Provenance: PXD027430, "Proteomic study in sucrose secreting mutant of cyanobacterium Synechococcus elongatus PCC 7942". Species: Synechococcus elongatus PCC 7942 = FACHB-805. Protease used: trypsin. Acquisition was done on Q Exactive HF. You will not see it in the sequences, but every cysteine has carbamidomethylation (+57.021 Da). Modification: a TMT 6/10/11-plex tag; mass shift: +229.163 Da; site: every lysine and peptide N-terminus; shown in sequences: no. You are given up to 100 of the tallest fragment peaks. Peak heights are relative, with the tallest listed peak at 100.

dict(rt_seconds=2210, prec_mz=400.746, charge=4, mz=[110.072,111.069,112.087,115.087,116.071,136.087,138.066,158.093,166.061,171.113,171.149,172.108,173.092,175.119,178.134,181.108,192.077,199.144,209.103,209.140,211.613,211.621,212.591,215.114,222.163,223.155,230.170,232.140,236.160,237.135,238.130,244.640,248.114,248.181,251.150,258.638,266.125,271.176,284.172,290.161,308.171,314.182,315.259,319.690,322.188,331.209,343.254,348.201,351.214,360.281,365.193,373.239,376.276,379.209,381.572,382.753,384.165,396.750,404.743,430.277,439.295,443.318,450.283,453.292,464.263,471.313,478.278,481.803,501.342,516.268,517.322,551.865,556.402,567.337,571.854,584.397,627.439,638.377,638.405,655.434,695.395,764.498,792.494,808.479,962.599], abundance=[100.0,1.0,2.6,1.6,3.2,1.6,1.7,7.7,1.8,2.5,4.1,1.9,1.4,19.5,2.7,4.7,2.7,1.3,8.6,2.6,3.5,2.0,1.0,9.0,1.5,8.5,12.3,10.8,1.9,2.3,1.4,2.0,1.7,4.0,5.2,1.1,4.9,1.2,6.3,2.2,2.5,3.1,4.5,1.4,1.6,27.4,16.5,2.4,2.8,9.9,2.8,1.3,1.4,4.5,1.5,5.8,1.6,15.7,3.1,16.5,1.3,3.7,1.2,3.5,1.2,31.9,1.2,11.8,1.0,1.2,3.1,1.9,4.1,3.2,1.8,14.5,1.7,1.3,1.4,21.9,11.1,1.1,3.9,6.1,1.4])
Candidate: LQLAHLGAHVVGR
Posterior probability: 99%
Elemental formula: C69[13C]4H123N22[15N]O17; Explained intensity: 85%; Cleavages seen: 12 of 12; From protein: NADPH-dependent FMN reductase-like domain-containing protein (Synpcc7942_1375, Q31NG4); Organism: Synechococcus elongatus; Stretches of unproven order: none
Assigned peaks: 175.119 [y1] | 232.140 [y2] | 331.209 [y3] | 430.277 [y4] | 567.337 [y5] | 284.172 [y5 2+] | 638.377 [y6] | 319.690 [y6 2+] | 695.395 [y7] | 348.201 [y7 2+] | 808.479 [y8] | 404.743 [y8 2+] | 343.254 [b1] | 471.313 [b2] | 584.397 [b3] | 655.434 [b4] | 792.494 [b5] | 396.750 [b5 2+] | 453.292 [b6 2+] | 962.599 [b7] | 481.803 [b7 2+] | 517.322 [b8 2+] | 158.093 [y1-NH3] | 215.114 [y2-NH3] | 314.182 [y3-NH3] | 638.405 [b4-NH3] | 315.259 [a1] | 443.318 [a2] | 556.402 [a3] | 627.439 [a4] | 764.498 [a5] | 171.113 [int(LG)] | 171.149 [int(VV-CO)] | 181.108 [int(AH-CO)] | 199.144 [int(VV)] | 209.103 [int(AH)] | 209.140 [int(HV-CO)] | 223.155 [int(HL-CO)] | 237.135 [int(HV)] | 251.150 [int(HL)] | 266.125 [int(GAH)] | 308.171 [int(HLG)] | 322.188 [int(LAH)] | 365.193 [int(GAHV)] | 379.209 [int(AHLG)] | 110.072 [imm. H] | 112.087 [imm. R-NH3] | 230.170 [intact tag]